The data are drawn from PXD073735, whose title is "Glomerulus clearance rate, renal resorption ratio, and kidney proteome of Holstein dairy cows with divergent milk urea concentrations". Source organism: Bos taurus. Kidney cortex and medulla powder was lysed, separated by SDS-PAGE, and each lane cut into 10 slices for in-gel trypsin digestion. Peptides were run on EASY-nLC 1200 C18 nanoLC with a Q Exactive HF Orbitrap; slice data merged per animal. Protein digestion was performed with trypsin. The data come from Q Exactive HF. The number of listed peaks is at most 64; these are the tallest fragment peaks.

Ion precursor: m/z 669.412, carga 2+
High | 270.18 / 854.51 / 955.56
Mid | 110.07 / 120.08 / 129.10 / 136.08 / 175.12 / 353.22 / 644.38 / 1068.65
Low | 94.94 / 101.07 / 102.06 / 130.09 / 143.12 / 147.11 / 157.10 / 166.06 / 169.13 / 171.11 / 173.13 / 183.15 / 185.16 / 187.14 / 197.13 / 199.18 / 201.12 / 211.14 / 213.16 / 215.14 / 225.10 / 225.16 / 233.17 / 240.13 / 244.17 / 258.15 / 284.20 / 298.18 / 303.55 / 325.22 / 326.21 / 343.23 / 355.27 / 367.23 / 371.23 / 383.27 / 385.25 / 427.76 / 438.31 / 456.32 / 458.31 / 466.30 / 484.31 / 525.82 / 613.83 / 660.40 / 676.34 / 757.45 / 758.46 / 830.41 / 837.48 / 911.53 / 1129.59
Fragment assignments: y(1) 175.12; y(4) 458.31; y(6) 644.38; y(7) 757.45; y(8) 854.51; y(8)²⁺ 427.76; y(9) 955.56; y(10) 1068.65; b(2) 157.10; b(3) 270.18; b(4) 383.27; b(5) 484.31; y(8)-NH3 837.48; y(10)-H2O²⁺ 525.82; b(5)-H2O 466.30; a(2) 129.10; a(4) 355.27; a(5) 456.32; precursor-H2O²⁺ 660.40; int. GL-CO 143.12; int. GL 171.11; int. PL-CO 183.15; int. LT-CO 187.14; int. LT-H2O 197.13; int. PL 211.14; int. LT 215.14; int. GLL 284.20; int. GLLT 385.25; Imm-E 102.06
Candidate sequences:
  VGLLTPLGELGLR (firm)
Elemental formula: C61H108N16O17
Calculated monoisotopic mass: 1336.8078 Da
Matched intensity: 62%
Cleavages seen: 8 of 12
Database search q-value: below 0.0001
Protein match: Epidermal growth factor receptor kinase substrate 8-like protein 2 (EPS8L2, G5E5T1)
Species: Bos taurus
Order not shown by the fragments: V1-G2, G8-E9, L10-L12